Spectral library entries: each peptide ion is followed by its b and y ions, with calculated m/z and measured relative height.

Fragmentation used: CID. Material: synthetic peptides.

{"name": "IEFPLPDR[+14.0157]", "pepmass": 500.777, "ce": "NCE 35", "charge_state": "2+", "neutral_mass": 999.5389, "mass": [379.713, 611.351, 758.420, 390.202, 243.134, 401.214, 600.339, 306.179, 514.298, 189.135, 444.235, 487.255, 887.462], "y": [100, 92, 60, 50, 48, 9, 6, 3, 2, 1, 1, 1, 1], "ann": ["y6++", "y5", "y6", "b3", "b2", "y3", "b5", "y5++", "y4", "y1", "y7++", "b4", "y7"]}

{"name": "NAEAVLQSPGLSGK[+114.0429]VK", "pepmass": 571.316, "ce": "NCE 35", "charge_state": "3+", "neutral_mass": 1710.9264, "mass": [763.930, 699.409, 614.356, 450.269, 663.891, 485.235, 557.814, 493.785, 315.130, 632.373, 186.087, 545.341, 386.167, 726.378, 799.449, 899.531, 488.319, 598.320, 783.418, 813.410, 745.457, 986.563, 246.181, 802.478, 967.484], "y": [100, 59, 34, 23, 22, 16, 13, 12, 10, 9, 8, 8, 7, 7, 7, 6, 4, 4, 4, 4, 3, 3, 1, 1, 1], "ann": ["y14++", "y13++", "y11++", "y8++", "y12++", "b5", "y10++", "y9++", "b3", "y5", "b2", "y4", "b4", "b7", "y15++", "y8", "y3", "b6", "b15++", "b8", "y6", "y9", "y2", "y7", "b10"]}

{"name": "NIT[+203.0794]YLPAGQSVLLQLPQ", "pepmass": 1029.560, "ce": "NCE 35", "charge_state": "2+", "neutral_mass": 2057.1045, "mass": [1250.710, 1363.794, 808.409, 1082.620, 357.213, 598.356, 711.440, 1814.990, 695.325, 485.272, 897.540, 976.499, 1460.763, 810.508, 1347.679, 1526.858, 1701.906], "y": [100, 14, 10, 9, 5, 5, 5, 4, 3, 2, 2, 2, 2, 1, 1, 1, 1], "ann": ["y12", "y13", "b5", "y10", "y3", "y5", "y6", "b15", "b4", "y4", "y8", "b7", "b12", "y7", "b11", "y14", "b14"]}

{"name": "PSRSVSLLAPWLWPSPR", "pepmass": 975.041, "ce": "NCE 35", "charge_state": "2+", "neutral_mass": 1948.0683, "mass": [911.531, 1038.552, 840.494, 1109.589, 1222.673, 1493.826, 1608.890, 1307.747, 1422.789, 839.459, 882.999, 926.515, 456.257, 642.336, 761.432, 1194.663, 727.410, 887.986, 1521.858, 755.420, 795.943, 1335.757, 341.193, 527.294, 597.835, 611.840, 614.326, 654.377, 711.898, 804.948, 941.499, 1008.584, 1590.879, 359.204, 428.225, 555.298, 668.382, 747.417, 1677.911, 1774.964], "y": [100, 92, 68, 60, 48, 44, 44, 40, 40, 36, 32, 32, 24, 24, 24, 20, 16, 16, 16, 12, 12, 12, 8, 8, 8, 8, 8, 8, 8, 8, 8, 8, 8, 4, 4, 4, 4, 4, 4, 4], "ann": ["b9", "y8", "b8", "y9", "y10", "b13", "y14", "b12", "y12", "b15++", "y15++", "y16++", "y4", "y5", "y13++", "b11", "b7", "b16++", "y13", "y6", "b14++", "y11", "b3", "b5", "b11++", "y10++", "b6", "b12++", "y12++", "y14++", "y7", "b10", "b14", "y3", "b4", "y9++", "y11++", "b13++", "b15", "b16"]}

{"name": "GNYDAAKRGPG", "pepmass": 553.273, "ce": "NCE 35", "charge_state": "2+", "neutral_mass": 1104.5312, "mass": [467.741, 656.384, 386.215, 771.411, 585.347, 514.310, 328.696, 524.762, 876.432, 934.474, 515.757, 450.162, 521.199, 230.114, 933.454, 335.135, 592.236, 172.072, 438.720, 173.092, 293.177, 467.230, 257.658, 720.331], "y": [100, 88, 66, 62, 58, 47, 25, 22, 22, 17, 13, 12, 10, 9, 9, 8, 8, 7, 7, 5, 3, 3, 2, 2], "ann": ["y9++", "y7", "y4", "y8", "y6", "y5", "y7++", "y10++", "b8", "y9", "b10++", "b4", "b5", "y3", "b9", "b3", "b6", "b2", "b8++", "y2", "y6++", "b9++", "y5++", "b7"]}

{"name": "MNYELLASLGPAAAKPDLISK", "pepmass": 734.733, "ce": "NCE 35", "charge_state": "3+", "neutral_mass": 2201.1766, "mass": [719.917, 979.054, 776.459, 833.001, 897.522, 584.340, 684.398, 640.882, 1035.518, 555.830, 651.281, 764.365, 835.402, 538.197, 246.091, 409.154, 672.393, 765.903, 922.434, 460.313, 871.525, 471.785, 800.488, 1092.539, 575.340, 928.485, 1028.543, 1167.673], "y": [100, 90, 83, 62, 54, 51, 35, 16, 16, 11, 10, 9, 8, 7, 6, 6, 5, 5, 5, 3, 3, 2, 2, 2, 1, 1, 1, 1], "ann": ["y15++", "y19++", "y16++", "y17++", "y18++", "y12++", "y14++", "y13++", "b9", "y11++", "b5", "b6", "b7", "b4", "b2", "b3", "y6", "b15++", "b8", "y4", "y8", "y9++", "y7", "b10", "y5", "b18++", "b20++", "y12"]}

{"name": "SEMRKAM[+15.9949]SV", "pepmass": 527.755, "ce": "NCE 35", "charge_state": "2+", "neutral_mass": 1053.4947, "mass": [419.717, 469.215, 425.699, 703.356, 632.318, 217.082, 504.223, 838.427, 352.154, 551.286, 850.391, 205.118, 423.191, 484.239, 707.387], "y": [100, 18, 14, 13, 11, 8, 8, 7, 6, 5, 5, 4, 3, 3, 3], "ann": ["y7++", "b8++", "b7++", "b6", "b5", "b2", "b4", "y7", "y3", "y5", "b7", "y2", "y4", "y8++", "y6"]}